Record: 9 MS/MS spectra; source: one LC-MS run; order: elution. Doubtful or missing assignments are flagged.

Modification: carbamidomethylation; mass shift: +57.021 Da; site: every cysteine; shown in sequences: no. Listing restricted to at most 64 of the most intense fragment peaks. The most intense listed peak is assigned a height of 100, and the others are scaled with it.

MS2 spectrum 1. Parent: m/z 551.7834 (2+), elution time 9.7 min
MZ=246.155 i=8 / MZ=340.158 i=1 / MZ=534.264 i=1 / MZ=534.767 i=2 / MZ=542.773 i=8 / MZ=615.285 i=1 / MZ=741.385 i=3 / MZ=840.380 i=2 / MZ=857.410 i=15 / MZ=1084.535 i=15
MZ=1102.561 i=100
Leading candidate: QGATIRDDAR (0.60); alternatively something unlisted (0.40)
Fragment ions: 246.155 -> y2, 340.158 -> b4-H2O, 542.773 -> prec-H2O^2, 615.285 -> y5-NH3, 840.380 -> b8-NH3, 857.410 -> b8, 1102.561 -> prec

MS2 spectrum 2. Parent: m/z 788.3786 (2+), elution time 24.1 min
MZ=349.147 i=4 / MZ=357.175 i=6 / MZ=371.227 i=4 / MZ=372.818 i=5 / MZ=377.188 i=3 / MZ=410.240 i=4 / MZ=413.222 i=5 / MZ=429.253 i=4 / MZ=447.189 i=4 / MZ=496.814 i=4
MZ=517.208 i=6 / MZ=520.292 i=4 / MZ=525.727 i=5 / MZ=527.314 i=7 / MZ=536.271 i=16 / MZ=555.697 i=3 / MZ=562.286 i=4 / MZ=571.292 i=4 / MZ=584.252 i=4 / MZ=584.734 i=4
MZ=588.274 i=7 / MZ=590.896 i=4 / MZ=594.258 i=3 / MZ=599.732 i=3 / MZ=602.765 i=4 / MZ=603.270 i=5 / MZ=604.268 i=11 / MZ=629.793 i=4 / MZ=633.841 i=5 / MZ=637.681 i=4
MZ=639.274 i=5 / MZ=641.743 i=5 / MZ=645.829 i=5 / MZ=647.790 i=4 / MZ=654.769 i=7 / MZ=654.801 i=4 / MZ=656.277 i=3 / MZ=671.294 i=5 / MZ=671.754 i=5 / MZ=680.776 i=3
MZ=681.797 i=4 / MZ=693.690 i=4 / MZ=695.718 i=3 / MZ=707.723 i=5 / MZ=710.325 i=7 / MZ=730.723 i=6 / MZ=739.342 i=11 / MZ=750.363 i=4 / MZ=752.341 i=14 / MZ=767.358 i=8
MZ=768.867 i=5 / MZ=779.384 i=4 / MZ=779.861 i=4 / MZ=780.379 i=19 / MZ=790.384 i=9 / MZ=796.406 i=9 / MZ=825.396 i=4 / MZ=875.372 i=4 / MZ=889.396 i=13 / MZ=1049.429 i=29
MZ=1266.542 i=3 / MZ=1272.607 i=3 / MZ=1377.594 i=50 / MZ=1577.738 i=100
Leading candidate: VVATGVCHTDMVMR (0.90)
Fragment ions: 371.227 -> b4, 410.240 -> b5-H2O, 447.189 -> TDMV internal, 527.314 -> b6, 536.271 -> y4, 594.258 -> y10-H2O^2, 603.270 -> y10^2, 752.341 -> y6, 779.861 -> prec-NH3^2, 889.396 -> y7, 1049.429 -> y8, 1377.594 -> y12

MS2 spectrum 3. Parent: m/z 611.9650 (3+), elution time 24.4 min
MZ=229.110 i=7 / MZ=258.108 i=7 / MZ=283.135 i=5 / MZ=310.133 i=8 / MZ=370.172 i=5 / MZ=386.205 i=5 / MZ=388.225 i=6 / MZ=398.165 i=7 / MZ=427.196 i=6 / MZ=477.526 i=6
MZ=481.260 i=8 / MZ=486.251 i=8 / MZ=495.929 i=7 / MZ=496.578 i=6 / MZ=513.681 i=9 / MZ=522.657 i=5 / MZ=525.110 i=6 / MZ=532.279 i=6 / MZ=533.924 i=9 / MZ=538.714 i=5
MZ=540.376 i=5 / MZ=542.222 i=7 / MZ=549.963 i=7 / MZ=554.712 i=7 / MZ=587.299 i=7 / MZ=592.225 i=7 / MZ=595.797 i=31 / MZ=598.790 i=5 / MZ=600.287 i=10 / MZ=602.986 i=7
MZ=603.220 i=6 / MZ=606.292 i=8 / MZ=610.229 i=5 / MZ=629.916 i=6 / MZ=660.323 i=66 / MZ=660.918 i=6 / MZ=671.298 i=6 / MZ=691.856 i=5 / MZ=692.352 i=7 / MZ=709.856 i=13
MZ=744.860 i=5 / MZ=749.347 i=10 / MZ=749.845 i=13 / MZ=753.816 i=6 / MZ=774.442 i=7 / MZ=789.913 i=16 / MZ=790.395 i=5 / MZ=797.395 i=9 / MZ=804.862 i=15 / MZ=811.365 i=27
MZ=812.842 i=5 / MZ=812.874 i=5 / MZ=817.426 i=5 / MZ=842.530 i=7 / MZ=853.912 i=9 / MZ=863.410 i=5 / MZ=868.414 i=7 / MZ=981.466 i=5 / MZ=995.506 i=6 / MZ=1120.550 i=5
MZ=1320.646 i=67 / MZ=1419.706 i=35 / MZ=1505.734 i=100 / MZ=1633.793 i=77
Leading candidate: EAGASVEETADGCIIRR (0.90)
Fragment ions: 258.108 -> b3, 398.165 -> b5-H2O, 595.797 -> y10^2, 606.292 -> prec-NH3^3, 660.323 -> y11^2, 709.856 -> y12^2, 744.860 -> y13-NH3^2, 774.442 -> y6, 1505.734 -> y13, 1633.793 -> y15

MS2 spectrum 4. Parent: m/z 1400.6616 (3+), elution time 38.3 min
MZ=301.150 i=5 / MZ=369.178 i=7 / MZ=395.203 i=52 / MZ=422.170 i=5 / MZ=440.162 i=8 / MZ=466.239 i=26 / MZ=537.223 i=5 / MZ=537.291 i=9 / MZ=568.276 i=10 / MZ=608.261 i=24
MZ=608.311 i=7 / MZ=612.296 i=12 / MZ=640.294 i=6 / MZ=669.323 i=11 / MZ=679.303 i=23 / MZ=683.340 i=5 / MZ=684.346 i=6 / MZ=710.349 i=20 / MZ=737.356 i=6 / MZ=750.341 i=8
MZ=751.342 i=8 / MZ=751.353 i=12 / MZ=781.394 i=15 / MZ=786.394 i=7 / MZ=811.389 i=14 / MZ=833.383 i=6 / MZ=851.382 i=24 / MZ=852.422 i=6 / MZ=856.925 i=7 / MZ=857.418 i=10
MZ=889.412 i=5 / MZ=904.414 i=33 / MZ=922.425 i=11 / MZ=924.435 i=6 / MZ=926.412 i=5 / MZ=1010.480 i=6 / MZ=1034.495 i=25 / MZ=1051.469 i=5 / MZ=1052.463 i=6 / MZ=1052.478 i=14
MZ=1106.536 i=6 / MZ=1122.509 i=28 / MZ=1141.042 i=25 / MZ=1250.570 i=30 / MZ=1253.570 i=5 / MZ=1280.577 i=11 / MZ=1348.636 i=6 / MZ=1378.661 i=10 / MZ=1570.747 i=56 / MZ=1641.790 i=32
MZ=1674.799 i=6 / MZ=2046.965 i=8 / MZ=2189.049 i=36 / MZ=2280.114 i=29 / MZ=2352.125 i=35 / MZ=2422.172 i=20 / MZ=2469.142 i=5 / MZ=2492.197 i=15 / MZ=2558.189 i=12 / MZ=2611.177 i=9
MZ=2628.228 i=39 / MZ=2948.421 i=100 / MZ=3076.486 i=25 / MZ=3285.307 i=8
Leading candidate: no reliable match

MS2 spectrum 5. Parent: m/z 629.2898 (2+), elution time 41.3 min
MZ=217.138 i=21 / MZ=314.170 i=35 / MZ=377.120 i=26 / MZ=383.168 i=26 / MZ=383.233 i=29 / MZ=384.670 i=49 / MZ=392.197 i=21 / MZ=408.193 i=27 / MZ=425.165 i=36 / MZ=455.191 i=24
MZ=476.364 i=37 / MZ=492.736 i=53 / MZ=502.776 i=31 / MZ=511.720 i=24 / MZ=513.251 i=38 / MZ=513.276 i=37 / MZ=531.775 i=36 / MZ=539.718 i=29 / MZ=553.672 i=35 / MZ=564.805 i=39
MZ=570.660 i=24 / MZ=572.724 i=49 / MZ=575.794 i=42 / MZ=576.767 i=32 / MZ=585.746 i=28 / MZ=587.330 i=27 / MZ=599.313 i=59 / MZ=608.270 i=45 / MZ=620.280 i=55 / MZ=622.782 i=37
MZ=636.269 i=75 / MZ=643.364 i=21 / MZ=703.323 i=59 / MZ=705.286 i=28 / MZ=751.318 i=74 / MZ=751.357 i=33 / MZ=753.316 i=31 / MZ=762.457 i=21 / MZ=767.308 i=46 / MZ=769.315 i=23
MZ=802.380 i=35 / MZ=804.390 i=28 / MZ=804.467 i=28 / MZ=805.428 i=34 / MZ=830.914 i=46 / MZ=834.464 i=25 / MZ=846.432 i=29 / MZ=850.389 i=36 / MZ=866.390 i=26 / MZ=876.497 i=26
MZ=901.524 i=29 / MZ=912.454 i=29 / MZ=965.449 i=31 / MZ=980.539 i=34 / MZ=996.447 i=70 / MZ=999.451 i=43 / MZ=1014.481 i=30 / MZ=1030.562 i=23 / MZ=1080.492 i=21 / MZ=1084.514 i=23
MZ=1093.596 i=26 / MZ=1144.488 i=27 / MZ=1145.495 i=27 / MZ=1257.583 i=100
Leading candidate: IMFVM[Oxidation]MNEAR (0.35); alternatively IMFVMM[Oxidation]NEAR (0.35); alternatively IM[Oxidation]FVMMNEAR (0.25)
Fragment ions, assuming the first: 217.138 -> a2, 392.197 -> b3, 620.280 -> y5, 751.318 -> b6-H2O, 767.308 -> y6, 802.380 -> y7-CH4SO, 866.390 -> y7, 1080.492 -> y9-CH4SO, 1144.488 -> y9, 1145.495 -> y9 M+1

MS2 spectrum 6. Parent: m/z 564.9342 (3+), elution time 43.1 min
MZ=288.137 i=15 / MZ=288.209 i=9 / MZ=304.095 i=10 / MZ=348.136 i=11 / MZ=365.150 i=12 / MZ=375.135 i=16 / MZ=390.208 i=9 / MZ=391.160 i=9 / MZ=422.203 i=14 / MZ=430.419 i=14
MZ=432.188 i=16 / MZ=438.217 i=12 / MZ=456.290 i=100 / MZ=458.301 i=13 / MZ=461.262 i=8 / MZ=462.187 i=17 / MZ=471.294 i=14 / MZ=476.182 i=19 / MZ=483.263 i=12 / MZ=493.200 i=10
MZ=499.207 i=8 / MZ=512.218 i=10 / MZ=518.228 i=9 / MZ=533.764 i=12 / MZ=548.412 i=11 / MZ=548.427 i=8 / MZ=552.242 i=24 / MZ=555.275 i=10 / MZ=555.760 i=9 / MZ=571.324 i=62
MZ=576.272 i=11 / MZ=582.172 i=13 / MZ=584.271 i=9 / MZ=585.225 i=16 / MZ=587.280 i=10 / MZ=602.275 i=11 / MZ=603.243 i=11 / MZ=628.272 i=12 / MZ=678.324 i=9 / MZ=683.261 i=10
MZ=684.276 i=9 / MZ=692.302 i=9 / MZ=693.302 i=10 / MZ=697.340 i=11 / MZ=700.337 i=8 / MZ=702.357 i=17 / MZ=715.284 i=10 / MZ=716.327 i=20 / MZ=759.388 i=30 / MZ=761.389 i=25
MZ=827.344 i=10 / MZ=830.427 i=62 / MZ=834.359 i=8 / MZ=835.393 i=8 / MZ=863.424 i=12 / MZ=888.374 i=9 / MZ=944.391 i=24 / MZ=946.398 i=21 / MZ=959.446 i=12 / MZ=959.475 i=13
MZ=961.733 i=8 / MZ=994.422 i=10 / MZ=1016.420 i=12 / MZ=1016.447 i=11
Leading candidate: GADFTEIEAGMDPALR (0.90)
Fragment ions: 288.209 -> y2, 375.135 -> AGMD internal, 391.160 -> b4, 456.290 -> y4, 493.200 -> DFTE internal, 571.324 -> y5, 603.243 -> b6-H2O, 702.357 -> y6, 716.327 -> b7-H2O, 759.388 -> y7, 830.427 -> y8, 959.475 -> y9

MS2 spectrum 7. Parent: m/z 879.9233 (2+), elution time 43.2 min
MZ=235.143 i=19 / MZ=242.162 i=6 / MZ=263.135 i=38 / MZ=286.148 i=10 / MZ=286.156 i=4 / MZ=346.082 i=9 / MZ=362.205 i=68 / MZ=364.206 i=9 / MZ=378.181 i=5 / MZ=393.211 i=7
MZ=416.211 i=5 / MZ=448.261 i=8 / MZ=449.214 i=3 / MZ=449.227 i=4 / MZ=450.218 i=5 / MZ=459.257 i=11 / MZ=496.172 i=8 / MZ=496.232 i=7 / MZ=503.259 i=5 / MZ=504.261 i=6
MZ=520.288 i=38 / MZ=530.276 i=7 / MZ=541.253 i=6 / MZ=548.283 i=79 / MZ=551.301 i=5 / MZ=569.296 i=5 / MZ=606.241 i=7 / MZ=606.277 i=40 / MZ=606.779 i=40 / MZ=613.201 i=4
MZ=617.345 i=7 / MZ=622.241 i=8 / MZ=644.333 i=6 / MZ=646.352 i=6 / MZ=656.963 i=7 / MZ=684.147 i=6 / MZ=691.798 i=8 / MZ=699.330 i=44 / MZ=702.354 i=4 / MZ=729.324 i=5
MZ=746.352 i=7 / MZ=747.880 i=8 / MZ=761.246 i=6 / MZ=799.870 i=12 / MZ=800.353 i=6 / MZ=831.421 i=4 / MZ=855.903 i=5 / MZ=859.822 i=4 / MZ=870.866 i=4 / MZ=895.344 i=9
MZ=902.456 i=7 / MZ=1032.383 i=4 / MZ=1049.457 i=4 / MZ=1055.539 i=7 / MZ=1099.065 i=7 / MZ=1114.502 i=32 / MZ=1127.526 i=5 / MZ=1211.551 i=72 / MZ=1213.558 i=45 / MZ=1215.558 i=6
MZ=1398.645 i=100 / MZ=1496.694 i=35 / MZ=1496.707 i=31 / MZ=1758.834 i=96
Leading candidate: YVVWPGQACSYMIGK (0.90)
Fragment ions: 235.143 -> a2, 263.135 -> b2, 362.205 -> b3, 448.261 -> y4, 520.288 -> a4, 530.276 -> b4-H2O, 548.283 -> b4, 606.277 -> y11^2, 606.779 -> y11^2 M+1, 699.330 -> y12^2, 702.354 -> b6, 1114.502 -> y10, 1211.551 -> y11, 1496.707 -> y13, 1758.834 -> prec

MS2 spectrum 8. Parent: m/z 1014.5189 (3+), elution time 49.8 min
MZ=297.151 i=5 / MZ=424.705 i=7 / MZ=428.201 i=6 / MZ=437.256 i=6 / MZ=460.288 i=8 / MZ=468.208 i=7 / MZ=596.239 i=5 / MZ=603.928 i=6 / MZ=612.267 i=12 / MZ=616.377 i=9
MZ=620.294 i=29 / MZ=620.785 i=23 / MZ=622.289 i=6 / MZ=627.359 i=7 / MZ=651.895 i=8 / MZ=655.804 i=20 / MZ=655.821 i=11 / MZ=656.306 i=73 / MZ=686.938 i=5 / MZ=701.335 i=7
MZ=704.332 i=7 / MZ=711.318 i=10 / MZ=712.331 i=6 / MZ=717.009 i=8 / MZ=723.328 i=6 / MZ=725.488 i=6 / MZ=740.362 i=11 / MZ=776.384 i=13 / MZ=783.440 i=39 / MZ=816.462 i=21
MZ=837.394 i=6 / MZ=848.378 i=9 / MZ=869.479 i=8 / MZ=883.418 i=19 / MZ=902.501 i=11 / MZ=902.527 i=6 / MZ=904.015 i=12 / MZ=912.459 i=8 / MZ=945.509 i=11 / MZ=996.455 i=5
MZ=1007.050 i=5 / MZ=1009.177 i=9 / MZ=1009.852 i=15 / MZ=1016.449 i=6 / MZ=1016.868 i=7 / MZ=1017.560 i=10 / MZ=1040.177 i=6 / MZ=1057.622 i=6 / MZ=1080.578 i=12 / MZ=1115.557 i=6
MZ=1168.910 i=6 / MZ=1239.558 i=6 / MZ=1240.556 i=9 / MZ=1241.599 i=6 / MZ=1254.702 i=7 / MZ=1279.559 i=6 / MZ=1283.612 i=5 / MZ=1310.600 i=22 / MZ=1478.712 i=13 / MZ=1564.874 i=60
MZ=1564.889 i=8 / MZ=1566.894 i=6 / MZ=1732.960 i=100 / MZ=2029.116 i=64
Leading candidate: [Gln->pyro-Glu]-QPEDAAVTAM[Oxidation]PGAAPAPVDPVLQAEGVATLR (0.90)
Fragment ions: 460.288 -> y4, 616.377 -> y6, 627.359 -> y12^2, 816.462 -> y8, 848.378 -> b9-H2O, 902.501 -> y18^2, 1564.874 -> y15, 1732.960 -> y17, 2029.116 -> y21

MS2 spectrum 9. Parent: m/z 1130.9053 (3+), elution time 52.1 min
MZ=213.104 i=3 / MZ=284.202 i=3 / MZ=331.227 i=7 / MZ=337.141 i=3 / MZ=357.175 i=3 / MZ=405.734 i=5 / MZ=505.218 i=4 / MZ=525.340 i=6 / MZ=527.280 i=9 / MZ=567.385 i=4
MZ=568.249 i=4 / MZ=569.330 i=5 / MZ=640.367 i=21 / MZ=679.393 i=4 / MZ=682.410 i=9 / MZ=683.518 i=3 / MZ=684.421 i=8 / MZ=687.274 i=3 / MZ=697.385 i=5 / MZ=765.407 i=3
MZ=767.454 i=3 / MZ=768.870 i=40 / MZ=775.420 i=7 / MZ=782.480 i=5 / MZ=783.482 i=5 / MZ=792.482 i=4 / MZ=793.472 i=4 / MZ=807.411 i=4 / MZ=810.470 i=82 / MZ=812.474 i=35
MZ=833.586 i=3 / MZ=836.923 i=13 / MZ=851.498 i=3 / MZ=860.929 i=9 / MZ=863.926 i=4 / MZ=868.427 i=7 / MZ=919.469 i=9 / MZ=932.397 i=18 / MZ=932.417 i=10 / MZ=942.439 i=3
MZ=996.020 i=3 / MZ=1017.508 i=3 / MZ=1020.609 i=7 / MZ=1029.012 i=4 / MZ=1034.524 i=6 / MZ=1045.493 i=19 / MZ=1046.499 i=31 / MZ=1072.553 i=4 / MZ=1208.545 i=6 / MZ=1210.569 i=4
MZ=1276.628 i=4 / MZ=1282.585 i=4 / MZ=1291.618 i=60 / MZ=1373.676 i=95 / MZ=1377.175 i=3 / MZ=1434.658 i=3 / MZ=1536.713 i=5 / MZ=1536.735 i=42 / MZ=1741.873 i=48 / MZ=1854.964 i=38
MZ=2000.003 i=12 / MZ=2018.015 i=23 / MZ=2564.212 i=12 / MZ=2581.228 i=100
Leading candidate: VALLQDGIPLNDSGNYAIYPNQQMDSELIAK (0.90)
Fragment ions: 284.202 -> b3, 357.175 -> LQD internal, 525.340 -> b5, 640.367 -> b6, 697.385 -> b7, 768.870 -> y13^2, 775.420 -> y7, 782.480 -> a8, 810.470 -> b8, 860.929 -> y15^2, 1020.609 -> b10, 1034.524 -> y9, 1276.628 -> y11, 1373.676 -> y12, 1536.735 -> y13, 1741.873 -> b17, 1854.964 -> b18, 2000.003 -> b19-H2O, 2018.015 -> b19, 2564.212 -> y23-NH3, 2581.228 -> y23

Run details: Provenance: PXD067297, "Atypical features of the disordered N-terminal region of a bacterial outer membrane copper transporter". The sample under study is from Caulobacter vibrioides NA1000. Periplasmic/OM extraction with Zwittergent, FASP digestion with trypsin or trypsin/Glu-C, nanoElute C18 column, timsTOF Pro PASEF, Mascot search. Experimental condition: strain: NA1000; medium: PYE. Protein digestion was performed with trypsin. Spectra from timsTOF Pro.